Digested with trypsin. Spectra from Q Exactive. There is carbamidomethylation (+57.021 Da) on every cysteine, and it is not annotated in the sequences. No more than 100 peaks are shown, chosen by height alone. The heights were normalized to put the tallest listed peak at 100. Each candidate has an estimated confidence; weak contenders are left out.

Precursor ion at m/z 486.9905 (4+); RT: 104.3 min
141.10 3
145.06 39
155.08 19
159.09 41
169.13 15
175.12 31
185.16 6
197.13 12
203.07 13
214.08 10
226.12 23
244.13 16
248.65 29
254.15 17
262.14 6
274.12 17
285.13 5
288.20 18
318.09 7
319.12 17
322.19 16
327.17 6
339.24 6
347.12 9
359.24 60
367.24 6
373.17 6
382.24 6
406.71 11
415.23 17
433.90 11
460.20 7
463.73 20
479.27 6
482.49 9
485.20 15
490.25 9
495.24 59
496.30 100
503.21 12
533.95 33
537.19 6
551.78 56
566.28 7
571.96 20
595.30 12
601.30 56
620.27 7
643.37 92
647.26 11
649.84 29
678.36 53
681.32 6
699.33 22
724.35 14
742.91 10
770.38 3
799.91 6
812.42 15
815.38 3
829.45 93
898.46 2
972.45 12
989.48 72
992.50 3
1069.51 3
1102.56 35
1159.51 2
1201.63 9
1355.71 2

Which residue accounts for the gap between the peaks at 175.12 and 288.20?
The difference is 113.08, which corresponds to leucine or isoleucine (L/I), residue mass 113.08.

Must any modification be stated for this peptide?
No reportable modification.

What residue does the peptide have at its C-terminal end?
Residue: arginine (R).

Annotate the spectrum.
- b2, 145.06
- int(GP), 155.08
- imm W, 159.09
- int(PV-CO), 169.13
- y1, 175.12
- int(PV), 197.13
- int(SD), 203.07
- b3-H2O, 214.08
- int(DK), 244.13
- y4++, 248.65
- int(GPV), 254.15
- int(LC), 274.12
- int(FH), 285.13
- y2, 288.20
- int(SDD), 318.09
- a4, 319.12
- y5++, 322.19
- b4, 347.12
- y3, 359.24
- int(GPVL), 367.24
- int(KGPV), 382.24
- y6-NH3++, 406.71
- y6++, 415.23
- int(LCW), 460.20
- y4-NH3, 479.27
- precursor-H2O++++, 482.49
- y7++, 495.24
- y4, 496.30
- y8++, 551.78
- y14+++, 571.96
- y5, 643.37
- b7, 647.26
- y10++, 649.84
- y11++, 678.36
- y13++, 799.91
- y6-NH3, 812.42
- y6, 829.45
- y7-NH3, 972.45
- y7, 989.48
- y8, 1102.56
- y9, 1201.63
- y11, 1355.71

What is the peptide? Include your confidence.
GSSDDKGPVLCWFHAIR
Certainty: near certain
Other candidates: none

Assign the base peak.
The peak at m/z 496.30 comes from y4, that is, the last 4 residues (HAIR), charge 1+.